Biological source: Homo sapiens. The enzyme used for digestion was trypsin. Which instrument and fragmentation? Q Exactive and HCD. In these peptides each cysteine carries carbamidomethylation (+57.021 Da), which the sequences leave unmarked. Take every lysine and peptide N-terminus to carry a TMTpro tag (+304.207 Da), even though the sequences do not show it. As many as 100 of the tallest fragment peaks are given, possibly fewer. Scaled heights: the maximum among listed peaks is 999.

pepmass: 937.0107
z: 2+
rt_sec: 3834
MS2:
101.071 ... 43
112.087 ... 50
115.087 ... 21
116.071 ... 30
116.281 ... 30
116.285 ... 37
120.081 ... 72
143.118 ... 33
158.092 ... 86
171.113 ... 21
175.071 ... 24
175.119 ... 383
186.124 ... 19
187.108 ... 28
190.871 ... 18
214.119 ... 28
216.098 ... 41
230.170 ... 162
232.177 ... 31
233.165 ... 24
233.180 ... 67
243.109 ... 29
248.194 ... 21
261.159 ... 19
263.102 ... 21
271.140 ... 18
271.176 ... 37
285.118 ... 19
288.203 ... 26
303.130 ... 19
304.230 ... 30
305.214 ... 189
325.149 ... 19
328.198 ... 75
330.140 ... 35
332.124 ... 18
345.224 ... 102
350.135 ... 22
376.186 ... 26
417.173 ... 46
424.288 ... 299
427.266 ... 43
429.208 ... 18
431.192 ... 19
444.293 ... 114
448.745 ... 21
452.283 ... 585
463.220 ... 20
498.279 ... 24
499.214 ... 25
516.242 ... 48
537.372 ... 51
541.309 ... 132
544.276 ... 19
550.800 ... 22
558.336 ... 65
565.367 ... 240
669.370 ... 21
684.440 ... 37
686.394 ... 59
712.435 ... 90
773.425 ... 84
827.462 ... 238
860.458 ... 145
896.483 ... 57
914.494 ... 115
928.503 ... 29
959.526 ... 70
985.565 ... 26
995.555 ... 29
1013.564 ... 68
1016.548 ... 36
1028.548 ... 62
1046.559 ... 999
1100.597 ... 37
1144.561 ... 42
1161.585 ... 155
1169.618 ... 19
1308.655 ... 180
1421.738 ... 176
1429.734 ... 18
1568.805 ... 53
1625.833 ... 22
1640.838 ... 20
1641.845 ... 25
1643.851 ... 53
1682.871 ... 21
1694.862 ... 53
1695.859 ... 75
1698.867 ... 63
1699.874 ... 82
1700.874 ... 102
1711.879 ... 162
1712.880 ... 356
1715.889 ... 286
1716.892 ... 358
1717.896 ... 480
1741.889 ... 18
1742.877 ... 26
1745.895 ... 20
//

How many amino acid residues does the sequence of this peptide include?
A total of 14 residues.

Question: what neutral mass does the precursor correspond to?
Take the m/z, subtract 1.00728, multiply what remains by 2, and you get 1872.007 Da.

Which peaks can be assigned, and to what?
175.119 is y1 +R | 288.203 is y2 +L | 345.224 is y3 +G | 444.293 is y4 +V | 558.336 is y5 +N | 686.394 is y6 +Q | 773.425 is y7 +S | 860.458 is y8 +S | 959.526 is y9 +V | 1046.559 is y10 +S | 1161.585 is y11 +D | 1308.655 is y12 +F | 1421.738 is y13 +L | 452.283 is b1 +F | 565.367 is b2 +L | 712.435 is b3 +F | 827.462 is b4 +D | 914.494 is b5 +S | 1013.564 is b6 +V | 1100.597 is b7 +S | 1429.734 is b10 +SQN | 158.092 is y1-NH3 | 271.176 is y2-NH3 | 328.198 is y3-NH3 | 427.266 is y4-NH3 | 541.309 is y5-NH3 | 669.370 is y6-NH3 | 1028.548 is y10-H2O | 1144.561 is y11-NH3 | 896.483 is b5-H2O | 995.555 is b6-H2O | 1169.618 is b8-H2O | 1568.805 is b12-NH3 | 424.288 is a1 | 537.372 is a2 | 684.440 is a3 | 985.565 is a6 | 928.503 is precursor-NH3++ | 143.118 is internal-GL-CO | 171.113 is internal-GL | 175.071 is internal-SS | 186.124 is internal-NV-CO | 187.108 is internal-SV | 214.119 is internal-NV | 216.098 is internal-SQ | 233.165 is internal-LF-CO | 243.109 is internal-QN | 261.159 is internal-LF | 263.102 is internal-FD | 271.140 is internal-NVG | 285.118 is internal-SSQ-H2O | 303.130 is internal-SSQ | 330.140 is internal-SQN | 332.124 is internal-FDS-H2O | 350.135 is internal-FDS | 376.186 is internal-LFD | 417.173 is internal-SSQN | 429.208 is internal-SQNV | 463.220 is internal-LFDS | 101.071 is immonium Q | 112.087 is immonium R-NH3 | 120.081 is immonium F | 305.214 is intact tag

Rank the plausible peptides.
#1 FLFDSVSSQNVGLR 0.99